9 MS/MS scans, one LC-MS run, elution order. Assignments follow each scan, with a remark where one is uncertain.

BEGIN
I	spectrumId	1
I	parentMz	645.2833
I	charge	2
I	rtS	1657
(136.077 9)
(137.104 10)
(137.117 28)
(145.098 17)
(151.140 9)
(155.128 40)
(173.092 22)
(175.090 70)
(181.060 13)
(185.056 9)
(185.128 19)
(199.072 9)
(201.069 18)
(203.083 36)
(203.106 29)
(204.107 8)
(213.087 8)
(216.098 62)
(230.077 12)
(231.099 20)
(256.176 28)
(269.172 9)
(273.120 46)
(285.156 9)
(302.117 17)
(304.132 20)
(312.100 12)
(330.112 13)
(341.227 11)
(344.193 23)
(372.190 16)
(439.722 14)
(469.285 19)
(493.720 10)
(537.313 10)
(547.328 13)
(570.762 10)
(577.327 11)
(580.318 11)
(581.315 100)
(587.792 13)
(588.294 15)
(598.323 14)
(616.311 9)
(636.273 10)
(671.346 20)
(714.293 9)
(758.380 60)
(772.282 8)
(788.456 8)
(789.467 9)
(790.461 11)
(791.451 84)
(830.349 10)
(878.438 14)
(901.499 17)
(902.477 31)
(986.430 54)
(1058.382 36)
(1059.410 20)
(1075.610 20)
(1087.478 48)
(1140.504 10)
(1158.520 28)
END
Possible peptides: {"MATC[+125.0477]SSDQSVK[+8.0142]": "90%"}
Explained peaks: a2 175.090, y7 758.380, y8 986.430, y9 1087.478, y1 155.128, b2 203.083, y1-H2O 137.117, y10 1158.520, y6 671.346, b3 304.132, y4 469.285, y3 341.227, y10-H2O 1140.504, y8++ 493.720, parent-H2O++ 636.273, y10-H2O++ 570.762

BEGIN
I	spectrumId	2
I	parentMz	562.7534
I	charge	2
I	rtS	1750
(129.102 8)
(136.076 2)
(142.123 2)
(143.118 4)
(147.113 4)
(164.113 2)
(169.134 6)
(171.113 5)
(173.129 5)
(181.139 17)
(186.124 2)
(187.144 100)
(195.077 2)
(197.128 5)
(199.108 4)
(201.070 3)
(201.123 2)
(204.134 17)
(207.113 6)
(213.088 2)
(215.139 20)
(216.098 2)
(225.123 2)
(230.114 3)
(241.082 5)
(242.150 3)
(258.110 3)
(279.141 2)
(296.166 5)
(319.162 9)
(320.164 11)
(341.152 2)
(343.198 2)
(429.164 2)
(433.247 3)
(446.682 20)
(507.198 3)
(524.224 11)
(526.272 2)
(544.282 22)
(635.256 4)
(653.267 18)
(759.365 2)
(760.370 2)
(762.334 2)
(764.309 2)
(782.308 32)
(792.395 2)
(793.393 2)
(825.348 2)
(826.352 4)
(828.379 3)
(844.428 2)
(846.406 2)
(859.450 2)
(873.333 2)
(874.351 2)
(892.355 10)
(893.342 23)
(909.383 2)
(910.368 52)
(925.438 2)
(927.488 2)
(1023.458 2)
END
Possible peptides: {"TLQEEC[+125.0477]DR[+6.0201]": "90%"}
Explained peaks: a2 187.144, y6 910.368, y5 782.308, y6-NH3 893.342, y6-H2O++ 446.682, b2 215.139, y4 653.267, y1 181.139, y3 524.224, y6-H2O 892.355, y2 296.166, b2-H2O 197.128, y4-H2O 635.256, int. QE 258.110, int. QE-CO 230.114, y3-NH3 507.198, int. LQ 242.150, y7 1023.458, y2-NH3 279.141, b3 343.198, y1-NH3 164.113

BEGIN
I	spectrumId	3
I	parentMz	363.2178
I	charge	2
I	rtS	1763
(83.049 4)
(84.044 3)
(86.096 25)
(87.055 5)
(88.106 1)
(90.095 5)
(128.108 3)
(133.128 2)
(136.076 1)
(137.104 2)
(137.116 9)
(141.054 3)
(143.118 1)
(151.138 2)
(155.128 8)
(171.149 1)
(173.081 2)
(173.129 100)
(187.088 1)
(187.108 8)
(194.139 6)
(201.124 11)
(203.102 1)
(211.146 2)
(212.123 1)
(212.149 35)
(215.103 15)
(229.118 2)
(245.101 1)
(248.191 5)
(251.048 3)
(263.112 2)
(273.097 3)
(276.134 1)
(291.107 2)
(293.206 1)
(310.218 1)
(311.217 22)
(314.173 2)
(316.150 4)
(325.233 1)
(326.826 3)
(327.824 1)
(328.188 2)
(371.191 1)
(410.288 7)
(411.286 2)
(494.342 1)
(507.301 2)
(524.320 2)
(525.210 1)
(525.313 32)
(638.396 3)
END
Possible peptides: {"SLDVVGK(+8)": "99%"}
Explained peaks: a2 173.129, y2 212.149, y5 525.313, immonium L/I 86.096, y3 311.217, int. DV 215.103, b2 201.124, y1-H2O 137.116, y1 155.128, int. DV-CO 187.108, y4 410.288, y2-H2O 194.139, b3 316.150, y6 638.396, int. LD 229.118, int. DVV 314.173, y5-H2O 507.301, int. LDV 328.188, y3-H2O 293.206, int. DVVG 371.191

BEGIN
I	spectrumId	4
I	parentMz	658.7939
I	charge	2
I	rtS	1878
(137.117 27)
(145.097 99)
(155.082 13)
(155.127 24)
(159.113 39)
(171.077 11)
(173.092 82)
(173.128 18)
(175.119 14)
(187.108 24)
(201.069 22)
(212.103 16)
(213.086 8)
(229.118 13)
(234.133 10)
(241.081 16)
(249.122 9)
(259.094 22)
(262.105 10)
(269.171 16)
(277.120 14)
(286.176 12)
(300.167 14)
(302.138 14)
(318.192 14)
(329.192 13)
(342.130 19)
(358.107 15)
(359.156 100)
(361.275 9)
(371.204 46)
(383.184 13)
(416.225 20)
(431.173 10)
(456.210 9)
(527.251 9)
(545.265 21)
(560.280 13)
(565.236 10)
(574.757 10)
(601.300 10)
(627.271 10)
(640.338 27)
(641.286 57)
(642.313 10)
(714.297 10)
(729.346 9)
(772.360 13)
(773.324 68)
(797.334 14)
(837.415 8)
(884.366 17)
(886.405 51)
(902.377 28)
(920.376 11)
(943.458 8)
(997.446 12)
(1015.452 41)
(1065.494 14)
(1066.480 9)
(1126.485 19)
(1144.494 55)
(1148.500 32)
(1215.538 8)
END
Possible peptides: {"TAEEIC[+125.0477]ESSSK[+8.0142]": "90%"}
Explained peaks: a2 145.097, b2 173.092, y6 773.324, y9 1144.494, y7 886.405, y8 1015.452, y1-H2O 137.117, y1 155.127, y5 545.265, y4 416.225, y9-H2O 1126.485, b3 302.138, b2-H2O 155.082, y3 329.192, y8-H2O 997.446, b4 431.173, int. SSS 262.105, y5-H2O 527.251, y10 1215.538

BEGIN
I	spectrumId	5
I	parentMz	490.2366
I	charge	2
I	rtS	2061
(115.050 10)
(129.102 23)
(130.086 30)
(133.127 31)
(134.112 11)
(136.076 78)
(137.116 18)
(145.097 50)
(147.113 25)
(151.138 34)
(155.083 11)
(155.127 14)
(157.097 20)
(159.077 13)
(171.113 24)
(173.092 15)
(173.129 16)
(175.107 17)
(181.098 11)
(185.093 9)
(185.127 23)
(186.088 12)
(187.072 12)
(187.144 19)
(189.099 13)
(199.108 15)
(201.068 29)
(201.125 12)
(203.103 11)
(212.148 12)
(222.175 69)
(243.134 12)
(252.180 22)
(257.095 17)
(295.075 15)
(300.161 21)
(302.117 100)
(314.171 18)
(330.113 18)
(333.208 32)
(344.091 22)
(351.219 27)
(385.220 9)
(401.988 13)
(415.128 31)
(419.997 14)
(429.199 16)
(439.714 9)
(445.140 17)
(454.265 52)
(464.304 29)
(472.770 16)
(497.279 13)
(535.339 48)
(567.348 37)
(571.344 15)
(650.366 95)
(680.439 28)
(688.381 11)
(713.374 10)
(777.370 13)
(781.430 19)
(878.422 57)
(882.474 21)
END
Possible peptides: {"TTDVM(ox)FGGK(+8)": "45%", "TTEGTSQQK": "5%"}
The fragments do not clearly separate these candidates.
Explained peaks for the first candidate: y8 878.422, y1-H2O 137.116, a2 175.107, y1 155.127, y7 777.370, y2 212.148, b2 203.103, y7-CH4SO 713.374, b2-H2O 185.093, y8++ 439.714

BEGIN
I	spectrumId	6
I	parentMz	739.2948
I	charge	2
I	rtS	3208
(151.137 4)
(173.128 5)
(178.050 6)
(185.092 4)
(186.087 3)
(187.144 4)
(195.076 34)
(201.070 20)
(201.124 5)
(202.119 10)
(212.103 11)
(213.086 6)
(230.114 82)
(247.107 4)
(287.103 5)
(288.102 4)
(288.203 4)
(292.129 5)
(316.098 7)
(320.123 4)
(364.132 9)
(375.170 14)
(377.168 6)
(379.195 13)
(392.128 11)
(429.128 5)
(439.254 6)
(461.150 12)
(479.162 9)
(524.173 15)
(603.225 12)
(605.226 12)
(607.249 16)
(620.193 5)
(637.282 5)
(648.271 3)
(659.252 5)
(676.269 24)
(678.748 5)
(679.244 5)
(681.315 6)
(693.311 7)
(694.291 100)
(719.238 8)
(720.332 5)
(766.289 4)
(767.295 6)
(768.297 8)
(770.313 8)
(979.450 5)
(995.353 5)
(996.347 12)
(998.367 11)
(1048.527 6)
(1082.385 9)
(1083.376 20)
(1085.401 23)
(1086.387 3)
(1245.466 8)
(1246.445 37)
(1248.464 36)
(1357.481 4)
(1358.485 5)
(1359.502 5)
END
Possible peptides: {"TQYSC[+125.0477]YC[+125.0477]C[+125.0477]K[+4.0251]": "90%"}
Explained peaks: b2 230.114, y7 1248.464, y6 1085.401, y3 607.249, y2 379.195, y5 998.367, b2-H2O 212.103, a2 202.119, y4 770.313, b2-NH3 213.086, y8-NH3 1359.502, y1 151.137

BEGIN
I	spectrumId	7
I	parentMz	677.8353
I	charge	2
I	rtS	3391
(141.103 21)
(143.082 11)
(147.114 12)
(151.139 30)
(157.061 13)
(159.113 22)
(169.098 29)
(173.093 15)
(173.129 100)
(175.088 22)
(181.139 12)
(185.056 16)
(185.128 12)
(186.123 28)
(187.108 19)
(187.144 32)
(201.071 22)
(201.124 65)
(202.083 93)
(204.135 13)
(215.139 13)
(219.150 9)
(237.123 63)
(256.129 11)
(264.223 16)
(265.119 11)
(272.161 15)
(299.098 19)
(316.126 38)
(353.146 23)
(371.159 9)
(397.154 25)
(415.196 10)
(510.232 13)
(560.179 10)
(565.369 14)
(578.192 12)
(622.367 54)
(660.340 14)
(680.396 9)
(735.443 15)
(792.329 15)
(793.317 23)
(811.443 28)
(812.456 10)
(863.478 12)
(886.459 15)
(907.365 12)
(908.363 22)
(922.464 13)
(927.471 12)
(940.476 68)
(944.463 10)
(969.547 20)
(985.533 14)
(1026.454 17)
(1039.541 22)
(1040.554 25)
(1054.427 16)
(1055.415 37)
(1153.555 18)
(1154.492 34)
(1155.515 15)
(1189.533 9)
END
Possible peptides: {"SNNVEMDW(ox)VLK(+4)": "65%", "SNNVEM(ox)DWVLK(+4)": "30%"}
Too few site-determining ions to place the modification firmly.
Explained peaks for the first candidate: b2 202.083, y7 940.476, b3 316.126, y1 151.139, y6 811.443, y8 1039.541, b3-NH3 299.098, y2 264.223, b2-NH3 185.056, y4 565.369, y7-H2O 922.464, int. EMDW(ox) 578.192, b4 415.196, y5 680.396

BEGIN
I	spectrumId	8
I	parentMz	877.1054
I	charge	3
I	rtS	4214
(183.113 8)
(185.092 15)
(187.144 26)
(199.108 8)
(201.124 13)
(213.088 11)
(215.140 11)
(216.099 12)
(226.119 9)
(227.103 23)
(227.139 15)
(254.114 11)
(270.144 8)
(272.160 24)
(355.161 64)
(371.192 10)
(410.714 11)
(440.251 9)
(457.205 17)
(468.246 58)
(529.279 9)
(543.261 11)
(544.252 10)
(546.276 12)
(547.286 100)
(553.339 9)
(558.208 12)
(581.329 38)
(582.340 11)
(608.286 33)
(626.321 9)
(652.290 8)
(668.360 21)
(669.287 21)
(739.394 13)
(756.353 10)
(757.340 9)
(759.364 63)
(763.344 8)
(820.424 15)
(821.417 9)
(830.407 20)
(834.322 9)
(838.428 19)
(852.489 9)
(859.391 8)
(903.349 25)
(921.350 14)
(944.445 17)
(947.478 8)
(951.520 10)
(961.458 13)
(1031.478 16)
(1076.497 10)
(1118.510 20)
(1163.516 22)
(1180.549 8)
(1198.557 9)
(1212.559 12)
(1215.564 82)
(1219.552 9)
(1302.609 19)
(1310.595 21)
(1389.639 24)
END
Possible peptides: {"SAIPEQIISSTLSSPSSNAPDPC[+125.0477]AK[+4.0251]": "90%"}
Explained peaks: y4 547.286, y11 1215.564, int. PEQ 355.161, y6 759.364, int. IPEQ 468.246, int. PEQII 581.329, y11++ 608.286, y13 1389.639, b3 272.160, int. PEQIIS 668.360, y10 1118.510, y7 830.407, y12 1302.609, y8 944.445, int. PSSNA 457.205, y9 1031.478, b7 739.394, int. EQI 371.192, b8 852.489, y4-H2O 529.279, b6 626.321, y11-NH3 1198.557

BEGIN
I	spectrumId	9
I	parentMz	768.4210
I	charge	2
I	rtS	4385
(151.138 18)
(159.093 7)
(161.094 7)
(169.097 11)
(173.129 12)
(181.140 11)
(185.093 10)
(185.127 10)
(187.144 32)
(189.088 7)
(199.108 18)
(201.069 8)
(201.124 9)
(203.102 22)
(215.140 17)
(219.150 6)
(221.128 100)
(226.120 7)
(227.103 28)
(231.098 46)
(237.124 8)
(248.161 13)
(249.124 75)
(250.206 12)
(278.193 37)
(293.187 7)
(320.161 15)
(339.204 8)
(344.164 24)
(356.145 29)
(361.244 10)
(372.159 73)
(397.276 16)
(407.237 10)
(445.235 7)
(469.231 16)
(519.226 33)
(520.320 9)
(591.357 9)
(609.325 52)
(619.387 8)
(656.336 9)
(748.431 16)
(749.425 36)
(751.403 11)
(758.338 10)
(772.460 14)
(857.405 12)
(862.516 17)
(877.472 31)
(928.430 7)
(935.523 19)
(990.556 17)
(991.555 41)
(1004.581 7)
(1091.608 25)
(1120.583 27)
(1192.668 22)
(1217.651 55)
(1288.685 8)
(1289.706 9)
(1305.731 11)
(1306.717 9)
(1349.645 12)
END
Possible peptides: {"TELTTLEEVLEPR(+6)": "99%"}
Explained peaks: b2 231.098, y2 278.193, y7 877.472, y9 1091.608, y10 1192.668, a2 203.102, y8 990.556, y6 748.431, y1 181.140, y11 1305.731, y3 407.237, y4 520.320, y5 619.387, b4 445.235

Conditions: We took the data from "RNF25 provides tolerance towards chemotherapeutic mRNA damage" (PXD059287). The sample comes from Homo sapiens. SILAC HAP1 lysates (RIPA, 500 mM NaCl, sonication) pooled 1:1:1, acetone precipitated, trypsin digested; diGly antibody or TiO2 enrichment, SCX fractionation, StageTips; nanoLC C18 55 cm, DDA top15 HCD on Orbitrap. Sample conditions: strain: HAP1; material: cells; dose: 5 µM; time: 4 hours; extract: diGly (ubiquitin remnant) peptide enrichment. Enzymatic digestion was performed using trypsin. MS2 spectra: HCD, acquired on Q Exactive Plus.